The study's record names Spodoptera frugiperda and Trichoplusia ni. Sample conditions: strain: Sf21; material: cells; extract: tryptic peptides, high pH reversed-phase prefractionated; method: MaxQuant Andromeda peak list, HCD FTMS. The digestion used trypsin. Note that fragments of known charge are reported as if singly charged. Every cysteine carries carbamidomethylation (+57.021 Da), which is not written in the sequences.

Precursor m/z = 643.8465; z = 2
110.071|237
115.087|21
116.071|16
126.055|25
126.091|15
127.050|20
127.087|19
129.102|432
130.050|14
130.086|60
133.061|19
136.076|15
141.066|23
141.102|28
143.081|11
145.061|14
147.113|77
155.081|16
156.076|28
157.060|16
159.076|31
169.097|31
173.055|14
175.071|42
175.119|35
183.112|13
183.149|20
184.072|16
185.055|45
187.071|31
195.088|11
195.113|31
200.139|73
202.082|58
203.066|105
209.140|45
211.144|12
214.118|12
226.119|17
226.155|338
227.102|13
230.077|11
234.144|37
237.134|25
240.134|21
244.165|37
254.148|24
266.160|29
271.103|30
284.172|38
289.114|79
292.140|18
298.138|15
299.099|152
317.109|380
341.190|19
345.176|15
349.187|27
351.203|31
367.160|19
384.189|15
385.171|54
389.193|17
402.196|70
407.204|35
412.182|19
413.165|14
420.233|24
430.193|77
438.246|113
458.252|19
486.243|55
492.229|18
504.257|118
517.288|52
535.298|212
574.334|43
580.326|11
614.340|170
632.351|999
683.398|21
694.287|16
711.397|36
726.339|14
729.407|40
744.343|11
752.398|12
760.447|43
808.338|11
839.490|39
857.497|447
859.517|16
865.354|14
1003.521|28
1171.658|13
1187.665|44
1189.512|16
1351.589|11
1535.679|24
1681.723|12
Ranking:
* DSNIPKPPPGHK | 0.99
Modified residues: none
Mass error: +0.4 ppm
Bonds covered: 11 of 11
Source protein: DNA topoisomerase I (LOC118273729, A0A2H1WTL6)
Protein's organism: Spodoptera frugiperda
Measured neutral mass: 1285.678 Da
Order not fixed by the main ion series: none
Fragment assignments: 632.351 = y_6; 857.497 = y_8; 129.102 = y_1-H2O; 317.109 = b_3; 226.155 = internal-PK; 110.071 = imm. H; 535.298 = y_5; 299.099 = b_3-H2O; 438.246 = y_4; 203.066 = b_2; 289.114 = a_3; 430.193 = b_4; 147.113 = y_1; 402.196 = a_4; 130.086 = y_1-NH3; 202.082 = internal-SN; 486.243 = internal-PPPGH; 185.055 = b_2-H2O; 574.334 = internal-PKPPPG; 760.447 = y_7; 175.071 = a_2; 284.172 = y_2; 195.113 = internal-PP; 266.160 = y_2-H2O; 1003.521 = b_10; 349.187 = internal-PPPG; 420.233 = y_4-H2O; 183.149 = internal-IP-CO; 341.190 = y_3; 127.087 = internal-PG-CO; 412.182 = b_4-H2O; 292.140 = internal-PGH; 389.193 = internal-PPGH; 155.081 = internal-PG; 184.072 = internal-SN-H2O; 413.165 = b_4-NH3; 1171.658 = y_11; 211.144 = internal-IP; 752.398 = b_7; 195.088 = internal-GH